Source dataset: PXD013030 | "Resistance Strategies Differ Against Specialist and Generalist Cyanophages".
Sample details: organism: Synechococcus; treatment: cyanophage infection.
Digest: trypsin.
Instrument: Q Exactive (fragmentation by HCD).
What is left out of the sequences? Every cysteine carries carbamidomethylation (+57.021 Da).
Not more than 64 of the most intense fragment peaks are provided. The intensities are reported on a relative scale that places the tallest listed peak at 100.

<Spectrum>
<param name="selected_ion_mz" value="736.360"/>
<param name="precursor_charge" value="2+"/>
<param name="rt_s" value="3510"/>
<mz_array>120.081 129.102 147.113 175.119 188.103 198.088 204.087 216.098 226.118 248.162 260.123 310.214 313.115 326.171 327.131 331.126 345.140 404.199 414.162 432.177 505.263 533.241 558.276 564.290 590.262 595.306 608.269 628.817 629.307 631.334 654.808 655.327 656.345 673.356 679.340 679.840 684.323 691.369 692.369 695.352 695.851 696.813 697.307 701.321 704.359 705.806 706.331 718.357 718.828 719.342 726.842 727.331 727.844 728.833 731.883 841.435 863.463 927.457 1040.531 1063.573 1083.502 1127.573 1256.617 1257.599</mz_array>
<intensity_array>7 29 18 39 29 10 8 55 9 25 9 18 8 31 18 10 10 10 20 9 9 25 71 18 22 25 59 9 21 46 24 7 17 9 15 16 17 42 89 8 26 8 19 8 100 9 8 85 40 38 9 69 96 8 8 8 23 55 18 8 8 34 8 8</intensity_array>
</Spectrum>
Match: NTESLGM[Oxidation]KP[Oxidation]TAYK
Assignment confidence: low
Explained peaks: {"129.102": "y1-H2O", "147.113": "y1", "188.103": "a2", "198.088": "b2-H2O", "216.098": "b2", "327.131": "b3-H2O", "345.140": "b3", "414.162": "b4-H2O", "432.177": "b4", "564.290": "y10(2+)", "595.306": "y5", "628.817": "y11(2+)", "679.340": "y12(2+)", "679.840": "y12(2+)+i", "704.359": "precursor-CH4SO(2+)", "727.844": "precursor-NH3(2+)", "863.463": "y8-CH4SO", "927.457": "y8", "1040.531": "y9", "1063.573": "y10-CH4SO", "1127.573": "y10", "1256.617": "y11"}